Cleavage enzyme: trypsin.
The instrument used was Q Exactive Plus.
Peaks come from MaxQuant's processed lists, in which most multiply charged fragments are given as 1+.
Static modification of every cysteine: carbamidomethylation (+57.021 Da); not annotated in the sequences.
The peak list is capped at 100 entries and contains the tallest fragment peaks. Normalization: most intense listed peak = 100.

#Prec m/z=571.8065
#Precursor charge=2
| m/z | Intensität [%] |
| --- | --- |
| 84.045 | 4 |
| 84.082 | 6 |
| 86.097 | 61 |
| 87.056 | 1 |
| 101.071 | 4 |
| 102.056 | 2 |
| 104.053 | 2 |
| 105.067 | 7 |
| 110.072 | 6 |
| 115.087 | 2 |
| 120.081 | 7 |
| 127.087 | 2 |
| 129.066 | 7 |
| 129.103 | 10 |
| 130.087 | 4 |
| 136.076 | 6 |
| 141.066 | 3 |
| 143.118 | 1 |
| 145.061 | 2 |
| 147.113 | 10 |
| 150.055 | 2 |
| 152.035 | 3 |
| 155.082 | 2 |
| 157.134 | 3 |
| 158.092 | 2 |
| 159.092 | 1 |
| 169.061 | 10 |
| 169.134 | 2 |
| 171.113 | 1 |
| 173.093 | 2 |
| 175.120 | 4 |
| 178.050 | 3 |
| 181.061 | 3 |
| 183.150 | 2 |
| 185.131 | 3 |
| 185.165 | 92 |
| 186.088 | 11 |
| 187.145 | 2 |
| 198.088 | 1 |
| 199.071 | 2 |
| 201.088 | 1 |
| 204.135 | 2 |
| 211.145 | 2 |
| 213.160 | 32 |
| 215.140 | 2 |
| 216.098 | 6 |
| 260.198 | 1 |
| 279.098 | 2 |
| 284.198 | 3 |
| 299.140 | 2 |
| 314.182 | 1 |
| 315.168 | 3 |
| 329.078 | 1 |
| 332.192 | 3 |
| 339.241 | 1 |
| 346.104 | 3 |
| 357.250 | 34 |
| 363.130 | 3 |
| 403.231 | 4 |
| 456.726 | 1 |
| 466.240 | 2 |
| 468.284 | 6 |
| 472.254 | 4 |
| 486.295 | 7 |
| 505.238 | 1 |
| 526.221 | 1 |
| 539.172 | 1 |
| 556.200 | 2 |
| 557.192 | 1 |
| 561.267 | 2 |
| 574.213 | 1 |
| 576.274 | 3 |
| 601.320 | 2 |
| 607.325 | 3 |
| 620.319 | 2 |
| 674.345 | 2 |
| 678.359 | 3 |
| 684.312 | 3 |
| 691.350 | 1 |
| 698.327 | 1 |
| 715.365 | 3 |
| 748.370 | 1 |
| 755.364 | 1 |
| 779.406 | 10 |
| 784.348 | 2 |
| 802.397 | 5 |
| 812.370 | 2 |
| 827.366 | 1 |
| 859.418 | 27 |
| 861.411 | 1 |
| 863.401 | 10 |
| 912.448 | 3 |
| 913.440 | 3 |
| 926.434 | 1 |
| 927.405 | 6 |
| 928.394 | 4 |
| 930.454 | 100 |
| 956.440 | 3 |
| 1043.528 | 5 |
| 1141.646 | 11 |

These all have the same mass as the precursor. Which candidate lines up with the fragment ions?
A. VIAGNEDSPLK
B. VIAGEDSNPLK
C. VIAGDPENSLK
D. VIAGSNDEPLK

D.

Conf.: 99%
Matched peaks: 147.113 -> y1+, 260.198 -> y2+, 357.250 -> y3+, 486.295 -> y4+, 601.320 -> y5+, 715.365 -> y6+, 802.397 -> y7+, 859.418 -> y8+, 930.454 -> y9+, 213.160 -> b2+, 284.198 -> b3+, 129.103 -> y1-H2O+, 130.087 -> y1-NH3+, 339.241 -> y3-H2O+, 468.284 -> y4-H2O+, 912.448 -> y9-H2O+, 456.726 -> y9-H2O++, 185.165 -> a2+, 101.071 -> int(AG-CO), 129.066 -> int(AG), 145.061 -> int(GS), 183.150 -> int(PL-CO), 198.088 -> int(AGS-H2O), 211.145 -> int(PL), 216.098 -> int(AGS), 84.045 -> imm E-H2O, 84.082 -> imm K-NH3, 86.097 -> imm L/I, 87.056 -> imm N, 102.056 -> imm E